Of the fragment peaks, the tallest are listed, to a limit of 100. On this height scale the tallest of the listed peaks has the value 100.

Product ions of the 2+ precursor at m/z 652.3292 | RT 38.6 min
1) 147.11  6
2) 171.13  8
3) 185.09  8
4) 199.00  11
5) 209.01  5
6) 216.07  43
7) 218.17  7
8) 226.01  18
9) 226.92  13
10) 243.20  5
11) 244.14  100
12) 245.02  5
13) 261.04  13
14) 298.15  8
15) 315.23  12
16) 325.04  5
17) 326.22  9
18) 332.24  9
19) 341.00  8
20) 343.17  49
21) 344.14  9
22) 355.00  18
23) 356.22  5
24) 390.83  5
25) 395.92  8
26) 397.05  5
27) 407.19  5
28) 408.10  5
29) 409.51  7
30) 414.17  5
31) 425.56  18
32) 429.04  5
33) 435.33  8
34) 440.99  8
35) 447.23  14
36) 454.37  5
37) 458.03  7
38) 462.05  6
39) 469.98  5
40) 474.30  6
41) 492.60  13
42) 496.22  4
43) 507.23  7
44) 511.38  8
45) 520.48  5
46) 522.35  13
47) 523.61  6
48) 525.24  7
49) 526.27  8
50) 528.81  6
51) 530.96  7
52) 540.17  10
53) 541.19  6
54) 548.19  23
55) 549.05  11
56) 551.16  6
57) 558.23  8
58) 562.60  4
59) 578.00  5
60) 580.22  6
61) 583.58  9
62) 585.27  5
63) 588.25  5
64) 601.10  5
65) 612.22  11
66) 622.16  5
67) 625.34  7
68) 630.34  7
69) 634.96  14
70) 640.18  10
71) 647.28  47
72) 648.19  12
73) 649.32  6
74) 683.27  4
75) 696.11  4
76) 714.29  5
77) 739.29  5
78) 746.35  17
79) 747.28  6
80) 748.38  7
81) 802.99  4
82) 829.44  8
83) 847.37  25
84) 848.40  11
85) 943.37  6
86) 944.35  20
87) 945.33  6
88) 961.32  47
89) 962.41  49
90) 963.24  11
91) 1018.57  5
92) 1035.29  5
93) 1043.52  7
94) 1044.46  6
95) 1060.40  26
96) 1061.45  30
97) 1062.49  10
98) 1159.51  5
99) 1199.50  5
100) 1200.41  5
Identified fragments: 147.11: y1, 216.07: a2, 226.01: b2-H2O, 244.14: b2, 261.04: y2, 325.04: b3-H2O, 326.22: b3-NH3, 332.24: y3, 343.17: b3, 447.23: y4, 540.17: b5-H2O, 548.19: y5, 558.23: b5, 630.34: y6-NH3, 640.18: b6-NH3, 647.28: y6, 648.19: y6 iso1, 739.29: b7-NH3, 746.35: y7, 747.28: y7 iso1, 847.37: y8, 848.40: y8 iso1, 943.37: y9-H2O, 944.35: y9-NH3 or a9, 961.32: y9, 1060.40: y10
Shortlist:
#1 NEVNTVVTDANK - 0.99
Mods: none
Chemical formula: C53H90N16O22
Monoisotopic mass: 1302.6416 Da
Precursor error: +1.8 ppm
Cleavages seen: 10 of 11
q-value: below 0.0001
Protein match: Uncharacterized protein (HMPREF0389_01555, D6GTW5)
Location: 324-335
Protein's organism: Filifactor alocis
Order not shown by the fragments: N1-E2

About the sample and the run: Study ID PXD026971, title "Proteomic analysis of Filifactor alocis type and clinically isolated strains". organism=Filifactor alocis. The sample: material: cells; medium: fastidious anaerobe agar; time: 3 days; extract: tryptic digest (PreOmics iST). The proteins had been digested by trypsin. Spectra were acquired by HCD fragmentation; the instrument was Orbitrap Fusion. Expect fragment mass errors of up to 0.5 m/z.